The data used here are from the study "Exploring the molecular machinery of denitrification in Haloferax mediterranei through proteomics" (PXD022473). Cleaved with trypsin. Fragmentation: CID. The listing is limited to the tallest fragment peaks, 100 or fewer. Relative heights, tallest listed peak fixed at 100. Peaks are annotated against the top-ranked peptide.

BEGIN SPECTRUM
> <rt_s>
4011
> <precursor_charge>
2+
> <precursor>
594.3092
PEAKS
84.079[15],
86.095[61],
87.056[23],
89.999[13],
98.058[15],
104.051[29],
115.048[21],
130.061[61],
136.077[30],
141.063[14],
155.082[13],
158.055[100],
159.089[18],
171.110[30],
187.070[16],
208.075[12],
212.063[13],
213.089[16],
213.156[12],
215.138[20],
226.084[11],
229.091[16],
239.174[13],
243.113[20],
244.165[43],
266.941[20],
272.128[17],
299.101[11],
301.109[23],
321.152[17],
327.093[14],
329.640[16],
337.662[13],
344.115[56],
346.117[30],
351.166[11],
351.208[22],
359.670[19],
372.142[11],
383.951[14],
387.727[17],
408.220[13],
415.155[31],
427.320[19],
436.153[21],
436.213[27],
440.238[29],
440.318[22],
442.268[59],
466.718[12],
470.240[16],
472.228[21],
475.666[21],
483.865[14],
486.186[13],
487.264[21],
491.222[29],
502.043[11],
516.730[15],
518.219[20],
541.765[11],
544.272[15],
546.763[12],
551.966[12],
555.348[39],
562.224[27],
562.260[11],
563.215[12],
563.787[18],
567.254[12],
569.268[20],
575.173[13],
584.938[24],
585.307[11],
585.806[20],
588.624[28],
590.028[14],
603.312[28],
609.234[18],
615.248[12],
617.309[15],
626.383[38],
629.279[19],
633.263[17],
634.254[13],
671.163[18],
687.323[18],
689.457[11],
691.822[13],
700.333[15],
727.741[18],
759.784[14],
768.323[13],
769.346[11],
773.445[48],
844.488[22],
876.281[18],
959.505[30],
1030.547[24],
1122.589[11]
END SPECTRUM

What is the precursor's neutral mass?
M = (m/z − 1.00728) × 2 = 1186.604 Da.

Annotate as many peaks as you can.
86.095 = imm. L/I; 87.056 = imm. N; 130.061 = a1; 158.055 = b1; 212.063 = b2-NH3; 229.091 = b2; 244.165 = y2; 327.093 = b3-NH3; 344.115 = b3; 415.155 = b4; 442.268 = y4; 555.348 = y5; 562.224 = b5; 585.307 = prec-H2O^2; 615.248 = b6-H2O; 626.383 = y6; 633.263 = b6; 773.445 = y7; 844.488 = y8; 959.505 = y9; 1030.547 = y10

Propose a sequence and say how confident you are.
  [+43.0058]-NADAFAIPTPK - high

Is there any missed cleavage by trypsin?
No missed sites.

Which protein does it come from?
ABC transporter substrate-binding protein (dppA, I3R0P6), residues 297 to 307.

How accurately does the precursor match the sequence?
Compared with the calculated m/z (594.3064), the error amounts to +4.7 ppm.

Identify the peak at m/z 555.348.
Peak at m/z 555.348, assigned y5: the last 5 residues (IPTPK), charge 1+.